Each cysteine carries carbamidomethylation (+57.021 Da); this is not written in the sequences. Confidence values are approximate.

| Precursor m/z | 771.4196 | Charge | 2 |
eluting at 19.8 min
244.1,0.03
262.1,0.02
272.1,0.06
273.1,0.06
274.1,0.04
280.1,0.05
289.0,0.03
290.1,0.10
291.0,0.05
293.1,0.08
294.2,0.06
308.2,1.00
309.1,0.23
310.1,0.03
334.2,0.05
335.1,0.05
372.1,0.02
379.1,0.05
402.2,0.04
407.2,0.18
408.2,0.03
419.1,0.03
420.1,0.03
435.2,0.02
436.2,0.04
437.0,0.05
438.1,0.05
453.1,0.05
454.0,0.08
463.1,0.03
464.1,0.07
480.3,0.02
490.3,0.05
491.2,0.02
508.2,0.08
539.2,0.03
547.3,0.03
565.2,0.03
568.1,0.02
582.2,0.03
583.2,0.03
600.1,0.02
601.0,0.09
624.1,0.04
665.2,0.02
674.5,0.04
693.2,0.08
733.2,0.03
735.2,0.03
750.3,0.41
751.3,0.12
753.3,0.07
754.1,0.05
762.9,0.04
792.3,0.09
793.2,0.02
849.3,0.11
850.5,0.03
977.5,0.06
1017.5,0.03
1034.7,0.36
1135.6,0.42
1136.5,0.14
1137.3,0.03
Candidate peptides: {"GHIVTGQVPNHQVR": "99%"}
Modifications: none
Elemental formula: C66H108N24O19
Monoisotopic mass: 1540.8223 Da
Precursor mass error: +1.5 ppm
Matched intensity: 63%
Bonds covered: 8 of 13
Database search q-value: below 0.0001
Protein match: Putative teichuronic acid biosynthesis glycosyltransferase TuaC (tuaC, O32272)
Organism: Bacillus subtilis
Interpreted peaks:
a3 280.1
b3-H2O 290.1
b3 308.2
y3 402.2
b4 407.2
b4 iso1 408.2
a5 480.3
b5-H2O 490.3
b5 508.2
y4 539.2
b6-H2O 547.3
y6 750.3
y6 iso1 751.3
b8 792.3
b8 iso1 793.2
y7 849.3
y7 iso1 850.5
y8 977.5
y9-NH3 1017.5
y9 1034.7
y10 1135.6
y10 iso1 1136.5

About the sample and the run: Sample: Bacillus subtilis subsp. subtilis NCIB 3610 = ATCC 6051 = DSM 10. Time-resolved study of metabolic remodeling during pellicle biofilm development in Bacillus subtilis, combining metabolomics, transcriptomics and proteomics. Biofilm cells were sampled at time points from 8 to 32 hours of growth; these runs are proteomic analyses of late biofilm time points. Conditions of this sample: strain: NCIB 3610; material: pellicle biofilm cells; time: 32 h. Proteolysis: trypsin. The peptide ions were fragmented by HCD. Fragment tolerance: 0.5 m/z.